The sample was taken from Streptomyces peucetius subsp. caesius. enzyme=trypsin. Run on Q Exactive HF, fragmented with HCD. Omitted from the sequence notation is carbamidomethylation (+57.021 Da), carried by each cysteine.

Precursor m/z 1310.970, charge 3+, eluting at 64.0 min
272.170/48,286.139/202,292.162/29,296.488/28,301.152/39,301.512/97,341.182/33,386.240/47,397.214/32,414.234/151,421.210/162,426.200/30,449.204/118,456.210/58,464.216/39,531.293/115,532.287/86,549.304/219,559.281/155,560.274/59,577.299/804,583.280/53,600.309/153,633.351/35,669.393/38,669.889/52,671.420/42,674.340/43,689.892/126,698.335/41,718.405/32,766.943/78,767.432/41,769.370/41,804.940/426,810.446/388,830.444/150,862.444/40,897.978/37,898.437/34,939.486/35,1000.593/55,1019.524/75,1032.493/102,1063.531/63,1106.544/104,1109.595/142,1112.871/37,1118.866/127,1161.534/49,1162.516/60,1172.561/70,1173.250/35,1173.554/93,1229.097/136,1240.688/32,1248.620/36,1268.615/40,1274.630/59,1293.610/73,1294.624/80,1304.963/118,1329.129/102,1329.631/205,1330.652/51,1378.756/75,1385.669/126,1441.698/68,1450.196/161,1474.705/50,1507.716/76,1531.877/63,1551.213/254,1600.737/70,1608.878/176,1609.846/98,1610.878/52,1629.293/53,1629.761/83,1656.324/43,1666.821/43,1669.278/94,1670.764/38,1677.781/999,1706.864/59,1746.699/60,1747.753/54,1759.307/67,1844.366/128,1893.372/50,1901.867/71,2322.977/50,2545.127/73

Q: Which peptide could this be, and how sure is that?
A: KN(+0.98)GLYPGVSDELAENMSSGWADTELRGLEPIPQAER, 98%

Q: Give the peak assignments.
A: y(5) = 600.309 | y(7) = 810.446 | y(8) = 939.486 | y(10) = 1109.595 | y(11)^2 = 633.351 | y(12) = 1378.756 | y(12)^2 = 689.892 | y(14) = 1608.878 | y(14)^2 = 804.940 | y(15)^2 = 862.444 | y(16)^2 = 897.978 | y(18)^2 = 1019.524 | y(20)^2 = 1106.544 | y(22)^2 = 1229.097 | y(23)^2 = 1293.610 | y(24)^2 = 1329.129 | y(25)^2 = 1385.669 | y(26)^2 = 1450.196 | y(27)^2 = 1507.716 | y(28)^2 = 1551.213 | y(29)^2 = 1600.737 | y(30)^2 = 1629.293 | y(31)^2 = 1677.781 | y(32)^2 = 1759.307 | y(34)^2 = 1844.366 | y(35)^2 = 1901.867 | b(3) = 301.152 | b(4) = 414.234 | b(5) = 577.299 | b(6) = 674.340 | b(8) = 830.444 | b(10) = 1032.493 | b(11) = 1161.534 | b(12) = 1274.630 | b(14) = 1474.705 | b(22) = 2322.977 | y(5)-NH3 = 583.280 | y(15)-NH3 = 1706.864 | y(26)-NH3^2 = 1441.698 | y(31)-NH3^2 = 1669.278 | y(35)-NH3^2 = 1893.372 | b(4)-NH3 = 397.214 | b(5)-H2O = 559.281 | b(5)-NH3 = 560.274 | a(4) = 386.240 | a(5) = 549.304 | precursor-H2O^3 = 1304.963 | int N(+0.98)GL = 286.139 | int PGVS = 341.182 | int PQAE = 426.200 | int N(+0.98)GLY = 449.204 | int PGVSD = 456.210 | y(24)^2 13C = 1329.631

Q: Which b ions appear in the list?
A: b3, b4, b5, b6, b8, b10, b11, b12, b14 and b22.

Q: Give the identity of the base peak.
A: Ion y(31)^2 is the peak at m/z 1677.781: the last 31 residues (PGVSDELAENMSSGWADTELRGLEPIPQAER), charge 2+.

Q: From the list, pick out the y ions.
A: y5, y7, y8, y10, y11, y12, y14, y15, y16, y18, y20, y22, y23, y24, y25, y26, y27, y28, y29, y30, y31, y32, y34 and y35.

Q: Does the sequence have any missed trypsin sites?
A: The missed-cleavage count is 2, with no cut after K1 and R26.